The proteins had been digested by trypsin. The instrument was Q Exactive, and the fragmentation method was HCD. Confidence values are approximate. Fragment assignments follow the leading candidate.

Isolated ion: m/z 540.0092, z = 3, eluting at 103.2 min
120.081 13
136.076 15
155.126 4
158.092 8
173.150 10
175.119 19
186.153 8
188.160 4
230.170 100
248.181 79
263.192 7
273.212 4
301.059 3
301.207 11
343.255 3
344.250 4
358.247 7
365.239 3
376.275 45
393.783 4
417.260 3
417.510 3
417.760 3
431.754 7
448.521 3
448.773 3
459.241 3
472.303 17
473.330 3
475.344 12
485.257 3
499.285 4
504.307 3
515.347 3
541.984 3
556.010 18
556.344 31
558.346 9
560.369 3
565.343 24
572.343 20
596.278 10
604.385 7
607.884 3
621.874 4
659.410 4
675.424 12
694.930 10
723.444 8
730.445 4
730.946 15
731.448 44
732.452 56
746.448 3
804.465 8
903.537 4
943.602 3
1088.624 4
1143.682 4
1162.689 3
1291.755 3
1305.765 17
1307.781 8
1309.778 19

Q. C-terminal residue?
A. Lysine (K)

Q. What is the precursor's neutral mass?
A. 1617.006 Da = 3 × (m/z − 1.00728).

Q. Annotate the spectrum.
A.
y1 +K[TMT6plex]: 376.275
y2 +V: 475.344
y3 +E: 604.385
y4 +A: 675.424
y5 +E: 804.465
y6 +V: 903.537
y8^2 +GK[TMT6plex]: 659.410
b1 +[TMT6plex]-A: 301.207
b3^2 +GK[TMT6plex]: 358.247
b5 +VE: 943.602
b5^2: 472.303
b7 +AE: 1143.682
b7^2: 572.343
b8^2 +V: 621.874
a1: 273.212
cleaved tag: 230.170

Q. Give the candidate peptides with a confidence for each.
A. [TMT6plex]-AGK[TMT6plex]VEAEVK[TMT6plex], probability 99%

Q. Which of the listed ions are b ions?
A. b1, b3, b5, b7 and b8.

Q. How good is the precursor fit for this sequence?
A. Calculation gives m/z 540.0096, hence an error of -0.8 ppm.